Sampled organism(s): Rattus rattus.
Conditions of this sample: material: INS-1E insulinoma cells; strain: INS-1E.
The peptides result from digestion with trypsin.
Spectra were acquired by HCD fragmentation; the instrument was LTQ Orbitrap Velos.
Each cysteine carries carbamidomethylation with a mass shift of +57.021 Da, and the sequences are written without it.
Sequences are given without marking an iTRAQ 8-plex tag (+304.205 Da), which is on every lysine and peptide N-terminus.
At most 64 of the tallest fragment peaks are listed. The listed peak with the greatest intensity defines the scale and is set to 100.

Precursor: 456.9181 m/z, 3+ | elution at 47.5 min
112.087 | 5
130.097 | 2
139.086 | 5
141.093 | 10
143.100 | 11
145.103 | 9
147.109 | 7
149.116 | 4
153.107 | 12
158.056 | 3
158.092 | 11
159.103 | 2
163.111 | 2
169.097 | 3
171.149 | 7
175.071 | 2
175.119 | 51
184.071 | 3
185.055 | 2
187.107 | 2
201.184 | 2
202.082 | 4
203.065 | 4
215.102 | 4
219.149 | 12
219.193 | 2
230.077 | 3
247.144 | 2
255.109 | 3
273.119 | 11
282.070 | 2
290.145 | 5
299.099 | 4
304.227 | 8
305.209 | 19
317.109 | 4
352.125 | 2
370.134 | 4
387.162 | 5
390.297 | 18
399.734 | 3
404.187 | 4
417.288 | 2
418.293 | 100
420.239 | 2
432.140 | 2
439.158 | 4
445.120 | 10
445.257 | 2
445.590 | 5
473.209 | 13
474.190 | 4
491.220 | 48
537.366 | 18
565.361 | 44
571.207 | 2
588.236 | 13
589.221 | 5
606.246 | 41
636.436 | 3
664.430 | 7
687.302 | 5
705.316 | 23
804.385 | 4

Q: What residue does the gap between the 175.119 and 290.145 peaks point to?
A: Taking the difference yields 115.026, in agreement with aspartate (D), residue mass 115.027.

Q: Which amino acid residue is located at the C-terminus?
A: That is arginine (R).

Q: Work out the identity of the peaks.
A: 112.087 immonium R-NH3; 158.092 y1-NH3; 175.119 y1; 273.119 y2-NH3; 290.145 y2; 305.209 tag ion; 390.297 a1; 418.293 b1; 537.366 a2; 565.361 b2; 804.385 y7

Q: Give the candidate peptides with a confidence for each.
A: {"IFTNPTTDR": 0.99}

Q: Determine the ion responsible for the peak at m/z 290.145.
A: That's y2 at m/z 290.145, in other words the last 2 residues (DR), charge 1+.

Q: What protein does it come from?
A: Vacuolar protein sorting 13 homolog A (Vps13a, A0A8I5ZVN0, Rattus norvegicus), residues 2645 to 2653 (other genes whose proteins hold it: 32).

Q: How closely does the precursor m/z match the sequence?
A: theoretical_mz=456.9190; error=-2.0 ppm.